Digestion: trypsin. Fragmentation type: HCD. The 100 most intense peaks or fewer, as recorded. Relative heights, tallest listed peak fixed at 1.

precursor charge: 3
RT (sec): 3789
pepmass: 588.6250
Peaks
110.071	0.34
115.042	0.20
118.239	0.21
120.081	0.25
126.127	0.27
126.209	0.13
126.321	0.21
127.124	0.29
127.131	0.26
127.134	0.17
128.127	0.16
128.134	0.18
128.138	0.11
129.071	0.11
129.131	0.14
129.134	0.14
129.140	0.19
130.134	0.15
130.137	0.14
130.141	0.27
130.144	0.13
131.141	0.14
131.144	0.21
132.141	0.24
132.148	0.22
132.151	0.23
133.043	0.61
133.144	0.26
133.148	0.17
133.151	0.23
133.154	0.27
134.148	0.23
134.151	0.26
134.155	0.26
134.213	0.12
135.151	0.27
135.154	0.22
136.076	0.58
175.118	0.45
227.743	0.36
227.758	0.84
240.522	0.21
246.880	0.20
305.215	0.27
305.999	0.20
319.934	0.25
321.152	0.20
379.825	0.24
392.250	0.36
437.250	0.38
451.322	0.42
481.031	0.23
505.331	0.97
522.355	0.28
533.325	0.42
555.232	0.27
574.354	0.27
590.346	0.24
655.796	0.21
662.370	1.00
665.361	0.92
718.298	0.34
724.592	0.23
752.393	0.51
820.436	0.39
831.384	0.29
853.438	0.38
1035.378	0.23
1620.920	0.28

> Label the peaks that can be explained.
126.127,reporter
127.124,reporter
127.131,reporter
127.134,reporter
128.127,reporter
128.134,reporter
128.138,reporter
129.131,reporter
129.134,reporter
129.140,reporter
130.134,reporter
130.137,reporter
130.141,reporter
130.144,reporter
131.141,reporter
131.144,reporter
132.141,reporter
132.148,reporter
132.151,reporter
133.043,imm C(cam)
133.144,reporter
133.148,reporter
133.151,reporter
133.154,reporter
134.148,reporter
134.151,reporter
134.155,reporter
135.151,reporter
135.154,reporter
136.076,imm Y
175.118,y1
305.215,tag ion
321.152,y2-NH3
392.250,b1
437.250,y3
505.331,b2
665.361,b3
752.393,y6
853.438,y7

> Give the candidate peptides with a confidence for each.
(tmtpro)-SLC(cam)MDTSLDVYR
Match confidence: 0.99
Also possible: nothing close

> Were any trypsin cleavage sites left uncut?
No site was missed.

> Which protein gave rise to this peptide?
Dehydrogenase/reductase SDR family member 7 (DHRS7, Q9Y394), residues 145 to 156.

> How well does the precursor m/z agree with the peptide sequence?
Error -1.3 ppm vs. calculated m/z 588.6258.